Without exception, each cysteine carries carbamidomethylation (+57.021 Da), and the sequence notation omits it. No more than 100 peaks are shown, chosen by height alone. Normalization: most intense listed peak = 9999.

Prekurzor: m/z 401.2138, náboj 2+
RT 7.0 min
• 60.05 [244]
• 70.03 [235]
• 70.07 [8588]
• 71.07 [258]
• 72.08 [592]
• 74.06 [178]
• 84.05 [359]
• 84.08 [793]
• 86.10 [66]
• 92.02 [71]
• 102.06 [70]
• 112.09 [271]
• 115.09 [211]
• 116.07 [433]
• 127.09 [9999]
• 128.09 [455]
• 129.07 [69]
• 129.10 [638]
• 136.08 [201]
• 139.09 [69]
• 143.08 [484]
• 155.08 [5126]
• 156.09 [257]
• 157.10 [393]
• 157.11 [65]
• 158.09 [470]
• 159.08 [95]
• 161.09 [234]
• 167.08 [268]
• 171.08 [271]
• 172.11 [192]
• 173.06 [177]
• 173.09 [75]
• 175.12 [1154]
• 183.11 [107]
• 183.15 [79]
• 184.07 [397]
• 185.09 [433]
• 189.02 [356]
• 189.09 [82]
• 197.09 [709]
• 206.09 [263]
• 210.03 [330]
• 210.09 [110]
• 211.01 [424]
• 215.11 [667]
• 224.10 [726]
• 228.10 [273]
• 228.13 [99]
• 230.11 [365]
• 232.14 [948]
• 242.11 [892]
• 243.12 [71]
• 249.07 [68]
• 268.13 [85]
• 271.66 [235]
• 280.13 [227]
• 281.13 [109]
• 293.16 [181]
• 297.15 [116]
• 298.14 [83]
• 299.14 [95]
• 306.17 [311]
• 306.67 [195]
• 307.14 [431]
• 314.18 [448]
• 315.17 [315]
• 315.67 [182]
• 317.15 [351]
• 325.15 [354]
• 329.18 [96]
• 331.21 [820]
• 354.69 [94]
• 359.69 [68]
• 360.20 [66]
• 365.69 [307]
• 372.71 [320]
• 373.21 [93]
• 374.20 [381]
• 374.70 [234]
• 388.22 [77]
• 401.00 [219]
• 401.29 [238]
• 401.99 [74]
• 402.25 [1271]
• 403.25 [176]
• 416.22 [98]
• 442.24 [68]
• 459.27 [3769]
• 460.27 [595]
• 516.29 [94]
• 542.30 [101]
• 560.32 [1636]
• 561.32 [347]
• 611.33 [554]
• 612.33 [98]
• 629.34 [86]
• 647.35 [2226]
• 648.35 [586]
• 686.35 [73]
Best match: GPSTGAVGR
Match probability: 99%
PTMs: none
Theoretical neutral mass: 800.4141 Da
Intensity explained: 79%
Bond coverage: 7 of 8
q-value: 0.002
Termini: one end was not made by the enzyme
Ions assigned:
mz,ion
60.05,imm(S)
70.07,imm(P)
71.07,imm(P) 13C
72.08,imm(V)
74.06,imm(T)
112.09,imm(R-17)
127.09,a2
128.09,a2 13C
129.07,internal-GA
129.10,internal-VG-28
155.08,b2
156.09,b2 13C
157.10,internal-VG
157.11,y1-18
158.09,y1-17
159.08,internal-TG
161.09,internal-ST-28
167.08,internal-PS-18
171.08,internal-ST-18
175.12,y1
185.09,internal-PS
189.09,internal-ST
215.11,y2-17
224.10,b3-18
228.13,internal-GAV
230.11,internal-TGA
232.14,y2
242.11,b3
243.12,b3 13C
271.66,y6-18^2
314.18,y3-17
315.17,y7-18^2
315.67,y7-18^2 13C
317.15,internal-STGA
325.15,b4-18
329.18,internal-TGAV
331.21,y3
372.71,y8^2
373.21,y8^2 13C
442.24,y5-17
459.27,y5
460.27,y5 13C
542.30,y6-18
560.32,y6
561.32,y6 13C
629.34,y7-18
647.35,y7
648.35,y7 13C

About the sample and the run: Peptides were generated by digestion with trypsin. Setup: Q Exactive HF, HCD.